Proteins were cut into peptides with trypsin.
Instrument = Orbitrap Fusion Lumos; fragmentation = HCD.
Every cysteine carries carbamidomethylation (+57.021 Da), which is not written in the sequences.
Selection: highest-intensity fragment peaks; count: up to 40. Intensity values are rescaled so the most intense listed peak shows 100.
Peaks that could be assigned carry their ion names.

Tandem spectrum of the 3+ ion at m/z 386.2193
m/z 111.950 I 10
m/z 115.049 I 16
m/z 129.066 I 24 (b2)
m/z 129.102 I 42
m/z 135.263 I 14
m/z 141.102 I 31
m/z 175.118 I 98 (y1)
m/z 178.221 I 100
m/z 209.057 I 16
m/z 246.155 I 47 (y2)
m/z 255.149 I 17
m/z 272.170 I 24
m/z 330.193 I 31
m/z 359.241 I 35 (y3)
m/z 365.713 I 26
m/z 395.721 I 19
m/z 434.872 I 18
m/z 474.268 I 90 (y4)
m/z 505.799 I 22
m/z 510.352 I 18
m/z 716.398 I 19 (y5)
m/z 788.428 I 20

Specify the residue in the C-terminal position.
Arginine (R).

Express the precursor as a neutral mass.
A neutral mass of 1155.636 Da follows from (m/z − 1.00728) × 3.

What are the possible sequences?
GAQLAK(gg)DIAR
Confidence in the match: 99%
Next best: nothing close

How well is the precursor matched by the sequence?
theoretical_mz=386.2193; error=0.0 ppm.

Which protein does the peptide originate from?
U2 small nuclear ribonucleoprotein A' (SNRPA1, P09661), residues 167 to 176.

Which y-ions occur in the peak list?
y1, y2, y3, y4 and y5.

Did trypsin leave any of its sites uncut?
No missed cleavages.